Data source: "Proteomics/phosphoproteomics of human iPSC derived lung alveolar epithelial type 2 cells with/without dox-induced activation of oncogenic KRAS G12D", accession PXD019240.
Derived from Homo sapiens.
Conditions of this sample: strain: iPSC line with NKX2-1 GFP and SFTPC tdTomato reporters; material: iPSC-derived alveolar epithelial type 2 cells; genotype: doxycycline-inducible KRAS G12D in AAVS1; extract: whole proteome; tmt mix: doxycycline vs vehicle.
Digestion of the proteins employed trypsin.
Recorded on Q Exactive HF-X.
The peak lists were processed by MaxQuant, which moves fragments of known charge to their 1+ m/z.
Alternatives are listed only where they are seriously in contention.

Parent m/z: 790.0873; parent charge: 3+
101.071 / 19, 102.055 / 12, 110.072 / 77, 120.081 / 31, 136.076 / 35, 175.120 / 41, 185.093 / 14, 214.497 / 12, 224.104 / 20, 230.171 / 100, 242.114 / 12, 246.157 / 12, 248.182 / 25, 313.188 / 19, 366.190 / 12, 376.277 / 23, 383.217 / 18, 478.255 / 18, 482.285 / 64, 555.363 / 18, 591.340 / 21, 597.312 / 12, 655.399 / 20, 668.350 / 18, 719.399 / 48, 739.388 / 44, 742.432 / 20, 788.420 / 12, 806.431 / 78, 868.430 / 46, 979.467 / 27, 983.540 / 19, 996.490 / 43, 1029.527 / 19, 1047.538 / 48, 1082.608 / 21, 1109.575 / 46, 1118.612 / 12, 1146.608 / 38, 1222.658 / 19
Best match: (+229.16)-TM(+15.99)IQSPSGVILQEAADVHAR [firm]
PTMs: a TMT 6/10/11-plex tag on the N-terminus and oxidation on M2 | Molecular formula: C98[13C]4H171N28[15N]O33S | Calculated monoisotopic mass: 2367.2419 Da | Bonds covered: 16 of 19 | Protein match: Desmoplakin (DSP, P15924) | Residues: 983-1002 | Stretches of unproven order: T1-M2, P6-G8
Fragment assignments: 175.12 -> y1, 246.16 -> y2, 383.22 -> y3, 482.29 -> y4, 597.31 -> y5, 668.35 -> y6, 739.39 -> y7, 868.43 -> y8, 996.49 -> y9, 1109.58 -> y10, 1222.66 -> y11, 478.26 -> b2, 591.34 -> b3, 719.40 -> b4, 806.43 -> b5, 1047.54 -> b8, 1146.61 -> b9, 366.19 -> y3-NH3, 979.47 -> y9-NH3, 655.40 -> b4-CH4SO, 742.43 -> b5-CH4SO, 788.42 -> b5-H2O, 983.54 -> b8-CH4SO, 1029.53 -> b8-H2O, 1082.61 -> b9-CH4SO, 1118.61 -> a9, 185.09 -> int(SP), 224.10 -> int(PSG-H2O), 242.11 -> int(PSG), 101.07 -> Imm-Q, 102.06 -> Imm-E, 110.07 -> Imm-H, 230.17 -> whole tag